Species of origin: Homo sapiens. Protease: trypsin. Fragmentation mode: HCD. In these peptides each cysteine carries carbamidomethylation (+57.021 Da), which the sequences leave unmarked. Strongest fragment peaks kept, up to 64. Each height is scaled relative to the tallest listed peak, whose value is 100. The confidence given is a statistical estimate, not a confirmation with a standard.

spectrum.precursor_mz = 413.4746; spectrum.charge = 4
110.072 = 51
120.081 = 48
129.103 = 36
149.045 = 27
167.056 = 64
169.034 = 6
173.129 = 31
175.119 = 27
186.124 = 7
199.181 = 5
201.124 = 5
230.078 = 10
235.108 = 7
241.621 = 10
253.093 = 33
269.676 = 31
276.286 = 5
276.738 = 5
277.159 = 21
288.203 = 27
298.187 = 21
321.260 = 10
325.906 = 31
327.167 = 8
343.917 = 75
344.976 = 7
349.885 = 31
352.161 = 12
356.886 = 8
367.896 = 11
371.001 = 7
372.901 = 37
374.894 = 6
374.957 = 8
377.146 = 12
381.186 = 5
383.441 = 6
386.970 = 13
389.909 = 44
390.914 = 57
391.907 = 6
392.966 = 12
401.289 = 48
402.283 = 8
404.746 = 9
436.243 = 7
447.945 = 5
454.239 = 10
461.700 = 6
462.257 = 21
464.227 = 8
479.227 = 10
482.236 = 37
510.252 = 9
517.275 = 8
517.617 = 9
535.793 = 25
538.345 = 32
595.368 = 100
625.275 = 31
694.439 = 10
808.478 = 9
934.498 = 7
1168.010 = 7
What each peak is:
* 175.119 = y1 +R
* 288.203 = y2 +I
* 401.289 = y3 +L
* 538.345 = y4 +H
* 269.676 = y4++
* 595.368 = y5 +G
* 298.187 = y5++
* 694.439 = y6 +V
* 808.478 = y7 +N
* 404.746 = y7++
* 462.257 = y8++ +D
* 535.793 = y9++ +F
* 436.243 = y11+++ +HV
* 517.275 = y13+++ +KD
* 482.236 = b4
* 241.621 = b4++
* 479.227 = b8++
* 327.167 = b3-H2O
* 464.227 = b4-H2O
* 454.239 = a4
* 230.078 = int. DN
* 253.093 = int. DH
* 352.161 = int. DHV
* 377.146 = int. FDN
* 381.186 = int. KDH
* 110.072 = H immonium
* 120.081 = F immonium
Candidates:
  TKDHVFDNVGHLIR | 0.99
Chemical formula: C73H115N23O21
Precursor error: +3.3 ppm
Backbone bonds with an ion: 12 of 13
Protein match: SHC-transforming protein 4 (SHC4, Q6S5L8)
Order taken from the database: K2-D3